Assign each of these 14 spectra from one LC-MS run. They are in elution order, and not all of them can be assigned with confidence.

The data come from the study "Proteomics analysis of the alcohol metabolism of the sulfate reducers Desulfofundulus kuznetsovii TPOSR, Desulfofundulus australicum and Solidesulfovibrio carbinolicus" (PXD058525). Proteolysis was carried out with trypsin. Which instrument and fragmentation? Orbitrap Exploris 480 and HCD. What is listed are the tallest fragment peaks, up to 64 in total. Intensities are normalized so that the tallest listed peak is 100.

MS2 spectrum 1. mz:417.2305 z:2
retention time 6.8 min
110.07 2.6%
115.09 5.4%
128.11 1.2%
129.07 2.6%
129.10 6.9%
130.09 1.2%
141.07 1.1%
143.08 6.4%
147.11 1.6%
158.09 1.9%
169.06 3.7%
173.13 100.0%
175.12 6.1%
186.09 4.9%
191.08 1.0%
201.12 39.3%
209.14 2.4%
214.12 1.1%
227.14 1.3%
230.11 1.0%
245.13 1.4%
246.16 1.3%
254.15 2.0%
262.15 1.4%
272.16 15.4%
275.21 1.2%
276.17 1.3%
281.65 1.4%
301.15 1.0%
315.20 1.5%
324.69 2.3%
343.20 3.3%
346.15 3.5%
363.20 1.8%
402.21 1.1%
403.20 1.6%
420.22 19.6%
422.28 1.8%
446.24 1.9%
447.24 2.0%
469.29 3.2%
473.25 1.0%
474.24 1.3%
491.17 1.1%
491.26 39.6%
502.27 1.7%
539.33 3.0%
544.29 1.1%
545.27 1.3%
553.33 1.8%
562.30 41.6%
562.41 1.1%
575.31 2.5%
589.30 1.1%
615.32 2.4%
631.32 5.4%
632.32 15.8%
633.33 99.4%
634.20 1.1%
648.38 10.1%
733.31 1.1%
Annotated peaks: 175.12 y1; 262.15 y2; 363.20 y3; 420.22 y4; 491.26 y5; 562.30 y6; 281.65 y6^2; 633.33 y7; 201.12 b2; 272.16 b3; 343.20 b4; 158.09 y1-NH3; 245.13 y2-NH3; 402.21 y4-H2O; 403.20 y4-NH3; 473.25 y5-H2O; 474.24 y5-NH3; 544.29 y6-H2O; 545.27 y6-NH3; 254.15 b3-H2O; 173.13 a2; 315.20 a4; 115.09 internal AA-CO; 129.07 internal AG; 143.08 internal AA; 214.12 internal AAA; 230.11 internal AGT; 301.15 internal AAGT
Best match: SLAAAGTSR
Confidence: 99%
Share of listed intensity explained: 81%

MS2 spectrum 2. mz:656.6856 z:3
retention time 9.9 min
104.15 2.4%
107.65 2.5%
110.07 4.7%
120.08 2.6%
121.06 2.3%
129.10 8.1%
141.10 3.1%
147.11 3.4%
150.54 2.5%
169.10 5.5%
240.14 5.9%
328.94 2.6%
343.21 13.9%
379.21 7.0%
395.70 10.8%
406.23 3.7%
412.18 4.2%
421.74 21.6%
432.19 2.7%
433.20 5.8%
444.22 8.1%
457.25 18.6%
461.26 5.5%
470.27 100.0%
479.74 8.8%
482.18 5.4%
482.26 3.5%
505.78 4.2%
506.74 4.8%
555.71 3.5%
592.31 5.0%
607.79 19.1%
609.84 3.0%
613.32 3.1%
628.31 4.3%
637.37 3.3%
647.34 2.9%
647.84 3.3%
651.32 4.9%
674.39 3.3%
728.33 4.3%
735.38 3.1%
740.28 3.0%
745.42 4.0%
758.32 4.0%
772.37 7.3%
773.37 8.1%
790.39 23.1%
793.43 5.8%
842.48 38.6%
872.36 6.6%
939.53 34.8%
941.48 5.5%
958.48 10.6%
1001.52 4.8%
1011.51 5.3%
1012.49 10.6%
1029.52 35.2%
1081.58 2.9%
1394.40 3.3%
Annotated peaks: 147.11 y1; 674.39 y7; 745.42 y8; 842.48 y9; 421.74 y9^2; 939.53 y10; 470.27 y10^2; 505.78 y11^2; 379.21 b3; 790.39 b7; 395.70 b7^2; 444.22 b8^2; 958.48 b9; 479.74 b9^2; 1029.52 b10; 129.10 y1-H2O; 461.26 y10-H2O^2; 772.37 b7-H2O; 773.37 b7-NH3; 1011.51 b10-H2O; 1012.49 b10-NH3; 506.74 b10-NH3^2; 1001.52 a10; 141.10 internal AP-CO; 169.10 internal AP; 240.14 internal APA; 412.18 internal PENA; 110.07 imm(H)
Best match: QLHPENAPAAPPAAAKDAAK
Confidence: 90%
Share of listed intensity explained: 71%

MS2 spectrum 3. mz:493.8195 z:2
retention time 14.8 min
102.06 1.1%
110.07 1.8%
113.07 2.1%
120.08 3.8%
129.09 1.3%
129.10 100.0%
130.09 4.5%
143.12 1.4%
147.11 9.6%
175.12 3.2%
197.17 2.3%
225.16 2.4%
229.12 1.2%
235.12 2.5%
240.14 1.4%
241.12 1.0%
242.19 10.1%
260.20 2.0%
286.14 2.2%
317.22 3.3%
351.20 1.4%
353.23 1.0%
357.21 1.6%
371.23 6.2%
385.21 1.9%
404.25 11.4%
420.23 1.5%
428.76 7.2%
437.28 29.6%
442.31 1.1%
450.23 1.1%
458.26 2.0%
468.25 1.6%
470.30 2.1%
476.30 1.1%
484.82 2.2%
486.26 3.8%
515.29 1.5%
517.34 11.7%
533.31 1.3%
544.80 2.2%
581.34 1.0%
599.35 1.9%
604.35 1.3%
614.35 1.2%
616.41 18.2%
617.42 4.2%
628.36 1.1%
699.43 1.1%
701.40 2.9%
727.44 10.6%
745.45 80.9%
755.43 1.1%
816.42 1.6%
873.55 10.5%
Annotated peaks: 147.11 y1; 260.20 y2; 317.22 y3; 404.25 y4; 517.34 y5; 616.41 y6; 745.45 y7; 873.55 y8; 437.28 y8^2; 242.19 b2; 371.23 b3; 470.30 b4; 727.44 b7; 129.10 y1-H2O; 130.09 y1-NH3; 428.76 y8-NH3^2; 225.16 b2-NH3; 353.23 b3-H2O; 484.82 parent-H2O^2; 229.12 internal EV; 357.21 internal KEV; 102.06 imm(E)
Best match: LKEVISGLK
Confidence: 99%
Share of listed intensity explained: 84%

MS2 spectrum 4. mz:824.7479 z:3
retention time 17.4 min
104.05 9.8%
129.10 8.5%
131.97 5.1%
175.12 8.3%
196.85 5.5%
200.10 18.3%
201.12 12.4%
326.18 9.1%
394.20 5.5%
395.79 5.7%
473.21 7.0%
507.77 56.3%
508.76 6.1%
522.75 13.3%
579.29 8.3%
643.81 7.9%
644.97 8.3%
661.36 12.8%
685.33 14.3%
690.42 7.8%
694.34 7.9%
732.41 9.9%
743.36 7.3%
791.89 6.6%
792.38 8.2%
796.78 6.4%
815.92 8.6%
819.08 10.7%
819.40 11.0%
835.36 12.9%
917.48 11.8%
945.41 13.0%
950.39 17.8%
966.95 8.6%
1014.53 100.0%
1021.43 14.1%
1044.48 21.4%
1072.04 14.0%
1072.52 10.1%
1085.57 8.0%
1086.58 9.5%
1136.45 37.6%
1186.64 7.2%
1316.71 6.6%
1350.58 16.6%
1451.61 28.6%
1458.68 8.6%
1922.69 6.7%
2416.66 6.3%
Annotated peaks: 175.12 y1; 661.36 y6; 732.41 y7; 917.48 y9; 1014.53 y10; 507.77 y10^2; 1085.57 y11; 1186.64 y12; 945.41 b9; 473.21 b9^2; 1044.48 b10; 522.75 b10^2; 579.29 b11^2; 643.81 b12^2; 694.34 b13^2; 1458.68 b14; 685.33 b13-H2O^2; 819.08 parent-NH3^3; 200.10 internal AQ; 104.05 imm(M)
Best match: MNDGAKAQEVLETAPGQAAGEKTR
Confidence: 90%
Share of listed intensity explained: 53%

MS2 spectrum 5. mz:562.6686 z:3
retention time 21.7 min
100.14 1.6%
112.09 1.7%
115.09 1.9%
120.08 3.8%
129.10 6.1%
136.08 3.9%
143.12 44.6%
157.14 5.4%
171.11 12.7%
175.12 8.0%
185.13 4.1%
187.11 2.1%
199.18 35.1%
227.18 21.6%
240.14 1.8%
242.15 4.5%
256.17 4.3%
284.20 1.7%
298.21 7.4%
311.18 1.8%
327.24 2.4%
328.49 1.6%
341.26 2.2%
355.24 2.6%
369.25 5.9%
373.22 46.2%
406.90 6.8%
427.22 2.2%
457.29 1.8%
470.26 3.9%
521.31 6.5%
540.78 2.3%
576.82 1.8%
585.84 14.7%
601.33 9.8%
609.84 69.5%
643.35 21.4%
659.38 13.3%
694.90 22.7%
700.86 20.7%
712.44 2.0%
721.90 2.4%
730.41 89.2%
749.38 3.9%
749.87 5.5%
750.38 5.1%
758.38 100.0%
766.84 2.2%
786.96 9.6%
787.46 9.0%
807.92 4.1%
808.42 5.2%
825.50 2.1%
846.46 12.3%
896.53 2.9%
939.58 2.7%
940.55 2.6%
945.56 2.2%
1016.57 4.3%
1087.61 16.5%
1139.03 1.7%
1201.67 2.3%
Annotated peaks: 175.12 y1; 373.22 y3; 609.84 y11^2; 659.38 y12^2; 694.90 y13^2; 730.41 y14^2; 227.18 b2; 298.21 b3; 369.25 b4; 601.33 y11-NH3^2; 721.90 y14-NH3^2; 199.18 a2; 341.26 a4; 143.12 internal AV-CO; 157.14 internal LA-CO; 171.11 internal AV; 185.13 internal LA; 242.15 internal AAV; 256.17 internal LAA; 355.24 internal LAAV; 112.09 imm(R-NH3)
Best match: LLAAVPGVHALRDPTR
Confidence: 90%
Share of listed intensity explained: 57%

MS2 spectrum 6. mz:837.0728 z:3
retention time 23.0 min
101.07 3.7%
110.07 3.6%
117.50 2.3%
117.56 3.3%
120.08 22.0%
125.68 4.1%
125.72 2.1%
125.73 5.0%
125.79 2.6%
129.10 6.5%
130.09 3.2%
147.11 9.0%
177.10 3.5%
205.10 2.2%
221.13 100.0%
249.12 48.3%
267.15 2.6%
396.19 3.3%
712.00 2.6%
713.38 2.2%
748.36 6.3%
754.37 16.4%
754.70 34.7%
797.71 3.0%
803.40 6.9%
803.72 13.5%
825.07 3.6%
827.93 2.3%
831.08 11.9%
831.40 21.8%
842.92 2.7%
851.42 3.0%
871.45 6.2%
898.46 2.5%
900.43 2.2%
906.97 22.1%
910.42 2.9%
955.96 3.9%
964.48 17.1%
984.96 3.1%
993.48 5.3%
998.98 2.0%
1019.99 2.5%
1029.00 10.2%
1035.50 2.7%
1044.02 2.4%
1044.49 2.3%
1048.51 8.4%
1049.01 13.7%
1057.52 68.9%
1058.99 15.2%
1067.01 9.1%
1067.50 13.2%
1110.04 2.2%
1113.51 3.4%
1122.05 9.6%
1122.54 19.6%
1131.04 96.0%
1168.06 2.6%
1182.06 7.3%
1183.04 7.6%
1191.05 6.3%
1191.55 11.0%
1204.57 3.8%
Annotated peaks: 147.11 y1; 827.93 y13^2; 871.45 y14^2; 906.97 y15^2; 964.48 y16^2; 1029.00 y17^2; 1057.52 y18^2; 1131.04 y19^2; 754.37 y19^3; 1204.57 y20^2; 249.12 b2; 396.19 b3; 1113.51 b19^2; 1182.06 b20^2; 129.10 y1-H2O; 130.09 y1-NH3; 267.15 y2-NH3; 177.10 y3-H2O^2; 898.46 y15-NH3^2; 955.96 y16-NH3^2; 1019.99 y17-H2O^2; 1048.51 y18-H2O^2; 1049.01 y18-NH3^2; 1122.05 y19-H2O^2; 1122.54 y19-NH3^2; 221.13 a2; 831.08 parent-H2O^3; 831.40 parent-NH3^3; 205.10 internal FG; 101.07 imm(Q); 110.07 imm(H); 120.08 imm(F); 754.70 y19^3 13C
Best match: TFFGEDASTEWNRQRLEASHK
Confidence: 99%
Share of listed intensity explained: 79%

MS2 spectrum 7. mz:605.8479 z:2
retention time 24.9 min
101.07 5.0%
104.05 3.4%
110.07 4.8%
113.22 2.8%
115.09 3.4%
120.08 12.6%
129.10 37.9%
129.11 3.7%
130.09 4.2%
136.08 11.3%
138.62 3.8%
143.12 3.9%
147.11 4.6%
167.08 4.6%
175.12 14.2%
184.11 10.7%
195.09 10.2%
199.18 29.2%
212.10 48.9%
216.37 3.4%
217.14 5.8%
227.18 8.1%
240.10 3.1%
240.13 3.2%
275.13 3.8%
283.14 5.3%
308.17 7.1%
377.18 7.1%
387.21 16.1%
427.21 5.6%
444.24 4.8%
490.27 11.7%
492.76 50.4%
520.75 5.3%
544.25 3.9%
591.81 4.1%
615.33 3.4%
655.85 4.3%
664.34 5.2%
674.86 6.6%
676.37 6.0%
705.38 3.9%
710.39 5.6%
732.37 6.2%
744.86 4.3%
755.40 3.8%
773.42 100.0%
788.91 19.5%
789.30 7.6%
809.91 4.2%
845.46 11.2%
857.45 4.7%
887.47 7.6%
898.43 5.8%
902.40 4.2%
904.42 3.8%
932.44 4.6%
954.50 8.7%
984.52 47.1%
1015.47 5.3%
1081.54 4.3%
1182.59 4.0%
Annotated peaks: 175.12 y1; 377.18 y3; 490.27 y4; 676.37 y6; 773.42 y7; 387.21 y7^2; 887.47 y8; 444.24 y8^2; 984.52 y9; 492.76 y9^2; 227.18 b2; 199.18 a2; 184.11 internal PN-CO; 212.10 internal PN; 129.11 imm(R)
Best match: LIPNPSVLSDR
Confidence: 99%
Share of listed intensity explained: 55%

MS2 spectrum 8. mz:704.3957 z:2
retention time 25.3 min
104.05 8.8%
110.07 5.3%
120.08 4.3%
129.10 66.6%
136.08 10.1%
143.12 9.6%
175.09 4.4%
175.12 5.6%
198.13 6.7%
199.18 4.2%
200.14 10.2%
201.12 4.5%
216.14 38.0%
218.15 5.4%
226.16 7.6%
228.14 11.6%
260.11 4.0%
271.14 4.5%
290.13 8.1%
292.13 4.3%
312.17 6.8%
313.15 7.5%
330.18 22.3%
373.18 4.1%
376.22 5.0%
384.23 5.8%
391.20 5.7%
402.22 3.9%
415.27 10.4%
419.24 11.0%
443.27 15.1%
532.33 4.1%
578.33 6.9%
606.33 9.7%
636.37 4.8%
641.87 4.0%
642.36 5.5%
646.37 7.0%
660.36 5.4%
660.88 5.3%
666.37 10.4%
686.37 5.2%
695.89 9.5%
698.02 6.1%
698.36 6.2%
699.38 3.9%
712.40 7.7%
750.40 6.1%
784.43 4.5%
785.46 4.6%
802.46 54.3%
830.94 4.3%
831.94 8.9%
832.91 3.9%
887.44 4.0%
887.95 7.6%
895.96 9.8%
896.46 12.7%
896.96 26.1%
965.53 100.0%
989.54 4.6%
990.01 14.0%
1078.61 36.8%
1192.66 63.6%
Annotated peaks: 175.12 y1; 419.24 y3; 532.33 y4; 646.37 y5; 802.46 y7; 965.53 y8; 1078.61 y9; 1192.66 y10; 660.88 y11^2; 216.14 b2; 330.18 b3; 443.27 b4; 606.33 b5; 402.22 y3-NH3; 686.37 y6-NH3; 198.13 b2-H2O; 312.17 b3-H2O; 313.15 b3-NH3; 415.27 a4; 695.89 parent-NH3^2; 200.14 internal NI-CO; 228.14 internal NI; 271.14 internal VGN; 376.22 internal IYV; 384.23 internal VGNL; 391.20 internal NIY; 120.08 imm(F); 136.08 imm(Y)
Best match: SKNIYVGNLPFR
Confidence: 99%
Share of listed intensity explained: 61%

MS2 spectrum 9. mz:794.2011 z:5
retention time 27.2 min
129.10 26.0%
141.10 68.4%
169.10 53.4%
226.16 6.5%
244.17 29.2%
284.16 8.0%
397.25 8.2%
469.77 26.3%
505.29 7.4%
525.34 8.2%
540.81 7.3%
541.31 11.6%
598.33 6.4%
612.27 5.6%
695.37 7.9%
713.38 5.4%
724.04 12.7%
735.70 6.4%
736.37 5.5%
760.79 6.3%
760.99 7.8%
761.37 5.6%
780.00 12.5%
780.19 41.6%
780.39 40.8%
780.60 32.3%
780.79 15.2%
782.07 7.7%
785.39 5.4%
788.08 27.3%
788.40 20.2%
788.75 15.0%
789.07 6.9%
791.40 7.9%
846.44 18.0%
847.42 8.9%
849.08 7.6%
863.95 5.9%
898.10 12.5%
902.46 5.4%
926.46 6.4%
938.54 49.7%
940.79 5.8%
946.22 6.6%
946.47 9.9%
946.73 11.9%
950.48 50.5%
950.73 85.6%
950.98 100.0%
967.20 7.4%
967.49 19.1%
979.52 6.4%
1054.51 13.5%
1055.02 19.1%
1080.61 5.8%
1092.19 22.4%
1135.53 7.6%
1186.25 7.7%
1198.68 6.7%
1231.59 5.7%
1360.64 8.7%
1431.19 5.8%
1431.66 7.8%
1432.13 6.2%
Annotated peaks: 244.17 y2; 541.31 y5; 938.54 y9; 469.77 y9^2; 505.29 y10^2; 1080.61 y11; 540.81 y11^2; 598.33 y12^2; 846.44 y18^2; 967.49 y20^2; 724.04 y22^3; 849.08 y25^3; 898.10 y26^3; 940.79 y27^3; 1092.19 y31^3; 780.00 y37^5; 169.10 b2; 129.10 y1-H2O; 226.16 y2-H2O; 141.10 a2; 284.16 internal PSV; 397.25 internal PSVL; 525.34 internal PSVLK; 780.19 y37^5 13C; 780.39 y37^5 13C2; 780.60 y37^5 13C3
Best match: APPSVLKPEDLQFMEDVHNQPGAEAADAAPAKTPAEPK
Confidence: 90%
Share of listed intensity explained: 50%

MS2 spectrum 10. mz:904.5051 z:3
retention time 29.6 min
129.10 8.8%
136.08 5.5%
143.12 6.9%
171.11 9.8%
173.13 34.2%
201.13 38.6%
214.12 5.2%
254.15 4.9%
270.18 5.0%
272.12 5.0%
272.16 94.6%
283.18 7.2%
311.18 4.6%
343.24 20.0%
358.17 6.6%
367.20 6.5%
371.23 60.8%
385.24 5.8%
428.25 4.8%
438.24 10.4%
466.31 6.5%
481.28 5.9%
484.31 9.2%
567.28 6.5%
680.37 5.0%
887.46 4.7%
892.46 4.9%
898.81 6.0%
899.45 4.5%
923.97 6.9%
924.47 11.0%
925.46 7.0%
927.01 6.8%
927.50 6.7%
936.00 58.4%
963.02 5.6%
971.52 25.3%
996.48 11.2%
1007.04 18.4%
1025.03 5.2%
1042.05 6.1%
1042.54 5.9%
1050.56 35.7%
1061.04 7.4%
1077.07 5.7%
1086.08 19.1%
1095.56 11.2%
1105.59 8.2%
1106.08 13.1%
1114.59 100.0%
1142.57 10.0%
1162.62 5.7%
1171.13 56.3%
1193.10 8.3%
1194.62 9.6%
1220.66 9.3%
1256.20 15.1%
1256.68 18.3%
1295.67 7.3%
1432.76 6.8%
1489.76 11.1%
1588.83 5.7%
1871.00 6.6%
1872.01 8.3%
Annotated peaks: 367.20 y3; 438.24 y4; 567.28 y5; 680.37 y6; 925.46 y8; 996.48 y9; 1095.56 y10; 1194.62 y11; 1295.67 y12; 1432.76 y13; 1489.76 y14; 1588.83 y15; 887.46 y17^2; 1871.00 y18; 936.00 y18^2; 971.52 y19^2; 1007.04 y20^2; 1050.56 y21^2; 1086.08 y22^2; 1114.59 y23^2; 1171.13 y24^2; 1220.66 y25^2; 1256.20 y26^2; 201.13 b2; 272.16 b3; 371.23 b4; 484.31 b5; 129.10 y1-H2O; 927.01 y18-H2O^2; 927.50 y18-NH3^2; 963.02 y19-NH3^2; 1042.05 y21-NH3^2; 1077.07 y22-H2O^2; 1105.59 y23-H2O^2; 1106.08 y23-NH3^2; 1162.62 y24-NH3^2; 254.15 b3-H2O; 466.31 b5-H2O; 173.13 a2; 343.24 a4; 898.81 parent-NH3^3; 143.12 internal VA-CO; 171.11 internal VA; 270.18 internal VAV; 283.18 internal PGK; 136.08 imm(Y); 1872.01 y18 13C
Best match: TVAVIGASAAPGKVGHTVVANMLEAGYK
Confidence: 90%
Share of listed intensity explained: 87%

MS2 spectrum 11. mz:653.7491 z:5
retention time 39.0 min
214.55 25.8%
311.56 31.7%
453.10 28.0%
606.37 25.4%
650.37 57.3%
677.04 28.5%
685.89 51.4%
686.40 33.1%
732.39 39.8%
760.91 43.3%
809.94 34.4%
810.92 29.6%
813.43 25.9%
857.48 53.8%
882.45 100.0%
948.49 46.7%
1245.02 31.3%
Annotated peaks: 650.37 y13^2; 685.89 y14^2; 732.39 b12^2; 760.91 b13^2; 882.45 b15^2
Best match: HRDLAELRPFLDGQDMAANLAASVAAIRDK
Confidence: 60%

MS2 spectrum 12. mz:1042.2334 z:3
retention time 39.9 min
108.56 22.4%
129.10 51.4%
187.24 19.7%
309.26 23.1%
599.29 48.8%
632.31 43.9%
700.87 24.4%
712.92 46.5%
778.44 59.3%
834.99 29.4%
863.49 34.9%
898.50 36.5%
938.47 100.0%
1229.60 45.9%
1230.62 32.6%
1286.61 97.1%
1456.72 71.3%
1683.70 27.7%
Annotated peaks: 599.29 y5; 938.47 y8; 1229.60 y11; 1286.61 y12; 1456.72 y14; 898.50 b8; 712.92 b13^2; 778.44 b14^2; 834.99 b15^2; 863.49 b16^2; 129.10 y1-H2O
Best match: KVQITAQEKGDLIMIGIGGFSPLEGFM[+15.9949]TK
Confidence: 90%
Share of listed intensity explained: 76%

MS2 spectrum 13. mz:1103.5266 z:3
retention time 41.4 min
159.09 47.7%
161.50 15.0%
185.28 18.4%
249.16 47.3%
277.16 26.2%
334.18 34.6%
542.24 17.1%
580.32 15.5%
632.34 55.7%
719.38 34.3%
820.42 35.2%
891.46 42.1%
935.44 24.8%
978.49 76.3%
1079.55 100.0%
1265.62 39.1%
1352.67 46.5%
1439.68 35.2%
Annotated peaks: 632.34 y5; 719.38 y6; 820.42 y7; 891.46 y8; 978.49 y9; 1079.55 y10; 1265.62 y11; 1352.67 y12; 1439.68 y13; 277.16 b2; 334.18 b3; 580.32 b5; 935.44 b16^2; 249.16 a2; 159.09 imm(W)
Best match: IYGVFFANHNFTGWNTSSWTSATSPTTWK
Confidence: 90%
Share of listed intensity explained: 93%

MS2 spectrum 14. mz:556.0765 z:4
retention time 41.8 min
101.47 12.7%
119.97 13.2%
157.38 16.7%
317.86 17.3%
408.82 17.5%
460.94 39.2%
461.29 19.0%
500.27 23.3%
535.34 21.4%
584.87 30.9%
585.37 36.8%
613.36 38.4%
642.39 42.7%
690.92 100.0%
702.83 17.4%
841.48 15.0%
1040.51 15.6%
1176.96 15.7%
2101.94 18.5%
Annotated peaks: 535.34 y8^2; 584.87 y9^2; 642.39 y10^2; 690.92 y11^2; 460.94 y11^3; 500.27 b4; 613.36 b5; 841.48 b7; 585.37 y9^2 13C
Best match: KEELLLDPDVLNRVWILR
Confidence: 90%
Share of listed intensity explained: 68%